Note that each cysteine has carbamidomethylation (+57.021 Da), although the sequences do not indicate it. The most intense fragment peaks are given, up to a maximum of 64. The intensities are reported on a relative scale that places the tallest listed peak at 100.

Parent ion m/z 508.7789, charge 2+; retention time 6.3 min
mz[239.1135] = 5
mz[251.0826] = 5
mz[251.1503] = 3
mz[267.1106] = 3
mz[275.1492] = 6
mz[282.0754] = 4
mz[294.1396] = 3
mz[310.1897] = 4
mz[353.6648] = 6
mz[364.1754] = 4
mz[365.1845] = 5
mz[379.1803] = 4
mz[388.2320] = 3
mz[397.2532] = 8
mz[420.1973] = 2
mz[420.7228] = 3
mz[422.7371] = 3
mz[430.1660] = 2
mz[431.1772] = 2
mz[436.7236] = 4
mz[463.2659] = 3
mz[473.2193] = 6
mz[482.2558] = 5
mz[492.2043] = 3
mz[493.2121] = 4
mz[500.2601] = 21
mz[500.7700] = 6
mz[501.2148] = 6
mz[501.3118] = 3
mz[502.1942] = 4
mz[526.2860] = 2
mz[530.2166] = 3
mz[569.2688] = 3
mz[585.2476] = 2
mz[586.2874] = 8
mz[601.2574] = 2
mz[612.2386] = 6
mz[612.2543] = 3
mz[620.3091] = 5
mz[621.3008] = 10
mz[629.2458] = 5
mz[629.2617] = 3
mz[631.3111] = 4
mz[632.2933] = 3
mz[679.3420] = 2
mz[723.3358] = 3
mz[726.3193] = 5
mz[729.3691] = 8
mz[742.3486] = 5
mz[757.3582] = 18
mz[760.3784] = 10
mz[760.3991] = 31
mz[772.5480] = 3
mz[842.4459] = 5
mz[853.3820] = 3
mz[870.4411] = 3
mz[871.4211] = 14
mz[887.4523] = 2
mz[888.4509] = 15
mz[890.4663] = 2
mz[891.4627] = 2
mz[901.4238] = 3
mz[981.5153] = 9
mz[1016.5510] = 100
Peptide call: KQAYEHLK (near certain, 98%)
Modified residues: none
Chemical formula: C46H73N13O13
Error: -1.8 ppm
Cleavages seen: 5 of 7
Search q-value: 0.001
Protein match: 6-phosphofructokinase (Amuc_0210, B2UMA5)
Position in protein: 83-90
Species: Akkermansia muciniphila
Measured neutral mass: 1015.543 Da
Stretches of unproven order: A3-E5
Annotated peaks: b6^2+ at 379.18 | y3 at 397.25 | int(YEH) at 430.17 | int(QAYE) at 492.20 | parent-NH3^2+ at 500.26 | b6 at 757.36 | y6 at 760.40 | a7 at 842.45 | b7 at 870.44 | y7-NH3 at 871.42 | y7 at 888.45 | parent at 1016.55

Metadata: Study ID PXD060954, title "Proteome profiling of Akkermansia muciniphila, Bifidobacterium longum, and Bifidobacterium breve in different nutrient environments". The origin of the sample is Akkermansia muciniphila ATCC BAA-835. Recorded for this sample: strain: ATCC BAA-835; treatment: monoculture; medium: BHI base medium; material: cell pellet; time: 24 h. The sample was digested using trypsin. The mass spectrometer used for acquisition was timsTOF Pro.